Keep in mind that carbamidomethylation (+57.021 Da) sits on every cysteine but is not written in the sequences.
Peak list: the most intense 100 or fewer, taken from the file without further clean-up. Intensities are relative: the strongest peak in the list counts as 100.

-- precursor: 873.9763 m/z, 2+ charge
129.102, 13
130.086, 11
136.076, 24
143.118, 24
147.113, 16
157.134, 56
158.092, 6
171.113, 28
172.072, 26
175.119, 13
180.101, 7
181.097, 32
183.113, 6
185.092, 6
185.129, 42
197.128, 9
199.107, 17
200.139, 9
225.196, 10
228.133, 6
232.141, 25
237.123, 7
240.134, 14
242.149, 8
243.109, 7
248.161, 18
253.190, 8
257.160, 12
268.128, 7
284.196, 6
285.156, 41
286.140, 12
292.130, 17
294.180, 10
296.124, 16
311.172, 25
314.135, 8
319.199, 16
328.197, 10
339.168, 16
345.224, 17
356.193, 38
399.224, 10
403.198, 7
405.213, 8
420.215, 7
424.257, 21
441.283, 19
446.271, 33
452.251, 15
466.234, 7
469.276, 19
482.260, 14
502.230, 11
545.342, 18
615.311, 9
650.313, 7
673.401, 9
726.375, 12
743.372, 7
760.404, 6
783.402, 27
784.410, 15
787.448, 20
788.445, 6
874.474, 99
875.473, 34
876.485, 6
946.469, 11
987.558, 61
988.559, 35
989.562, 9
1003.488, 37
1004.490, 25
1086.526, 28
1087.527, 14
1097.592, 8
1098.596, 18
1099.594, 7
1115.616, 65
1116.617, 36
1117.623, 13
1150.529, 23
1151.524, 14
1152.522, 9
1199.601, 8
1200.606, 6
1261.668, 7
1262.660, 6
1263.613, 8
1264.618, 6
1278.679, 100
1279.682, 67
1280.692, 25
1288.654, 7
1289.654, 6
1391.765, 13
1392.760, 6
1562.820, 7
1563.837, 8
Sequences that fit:
* AIGNIYQISNQVTLGR - 99%
Modified residues: none; Mass error: -2.5 ppm; Intensity explained: 54%; Bonds covered: 13 of 15; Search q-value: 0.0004; Precursor neutral mass: 1745.938 Da; Order not fixed by the main ion series: A1-I2, I8-S9
Peak assignments: y1 = 175.119; y2 = 232.141; y3 = 345.224; y4 = 446.271; y5 = 545.342; y6 = 673.401; y7 = 787.448; y9 = 987.558; y10 = 1115.616; y11 = 1278.679; y12 = 1391.765; y14 = 1562.820; b2 = 185.129; b3 = 242.149; b4 = 356.193; b5 = 469.276; b7 = 760.404; y1-NH3 = 158.092; y3-NH3 = 328.197; y10-NH3 = 1098.596; b4-NH3 = 339.168; b5-NH3 = 452.251; b6-NH3 = 615.311; b7-NH3 = 743.372; a2 = 157.134; a5 = 441.283; int. GN = 172.072; int. NI-CO = 200.139; int. NI = 228.133; int. NQ = 243.109; int. IGN = 285.156; int. YQ = 292.130; int. IYQ = 405.213; immonium Y = 136.076; y7 isotope = 788.445; y9 isotope = 988.559; y9 2nd isotope = 989.562; y10-NH3 isotope = 1099.594; y10 isotope = 1116.617; y10 2nd isotope = 1117.623; y11 isotope = 1279.682; y11 2nd isotope = 1280.692; y12 isotope = 1392.760; y14 isotope = 1563.837
Likely also present: GLDPTIM[+15.9949]GYGPFYATK [z=2] - y1 = 147.113; b2 = 171.113; y2 = 248.161; b3 = 286.140; y3 = 319.199; y4 = 482.260; y7 = 783.402; y8 = 946.469; y9 = 1003.488; y10 = 1150.529; y11 = 1263.613

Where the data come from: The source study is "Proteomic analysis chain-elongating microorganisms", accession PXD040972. Sample conditions: organism: Clostridium kluyveri-dominated enrichment culture; material: cell pellet; medium: mineral medium. Cleavage enzyme: trypsin. Which instrument and fragmentation? Q Exactive and HCD.